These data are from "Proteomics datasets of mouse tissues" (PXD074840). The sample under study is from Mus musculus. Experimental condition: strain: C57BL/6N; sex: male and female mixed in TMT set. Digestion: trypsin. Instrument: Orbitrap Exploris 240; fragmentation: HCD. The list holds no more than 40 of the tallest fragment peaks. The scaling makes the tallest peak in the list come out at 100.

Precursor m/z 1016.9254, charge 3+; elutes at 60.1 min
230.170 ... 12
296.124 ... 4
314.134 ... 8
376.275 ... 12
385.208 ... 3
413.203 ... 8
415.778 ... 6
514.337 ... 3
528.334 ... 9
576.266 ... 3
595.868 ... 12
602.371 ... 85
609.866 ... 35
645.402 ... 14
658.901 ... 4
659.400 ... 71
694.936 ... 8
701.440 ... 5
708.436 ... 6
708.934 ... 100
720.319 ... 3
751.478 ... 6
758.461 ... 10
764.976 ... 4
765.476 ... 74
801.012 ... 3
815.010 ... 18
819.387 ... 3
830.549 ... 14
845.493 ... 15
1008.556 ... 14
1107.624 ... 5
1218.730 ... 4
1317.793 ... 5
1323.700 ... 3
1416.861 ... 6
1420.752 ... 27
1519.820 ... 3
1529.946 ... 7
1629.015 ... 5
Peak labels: 708.934 = b9²⁺, 602.371 = y3, 765.476 = b10²⁺, 659.400 = b8²⁺, 609.866 = b7²⁺, 1420.752 = y11, 815.010 = b11²⁺, 845.493 = y6, 830.549 = b4, 1008.556 = y7, 230.170 = cleaved tag, 376.275 = y1, 758.461 = y5, 528.334 = b6²⁺, 314.134 = int(PSE), 413.203 = int(VPSE), 1529.946 = b10, 1416.861 = b9, 415.778 = b4²⁺, 701.440 = y4, 1629.015 = b11, 1317.793 = b8, 1107.624 = y8, 296.124 = int(PSE-H2O), 1218.730 = b7, 1519.820 = y12, 1323.700 = y10, 576.266 = int(PSEVY)
Suggested sequence: [TMT6plex]-ATAK[TMT6plex]PQYVVLVPSEVYSGVPEK[TMT6plex] [0.99]
Molecular formula: C133[13C]12H233N28[15N]3O39; Error: +0.9 ppm; Intensity explained: 89%; Bond coverage: 15 of 21; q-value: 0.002; Measured neutral mass: 3047.754 Da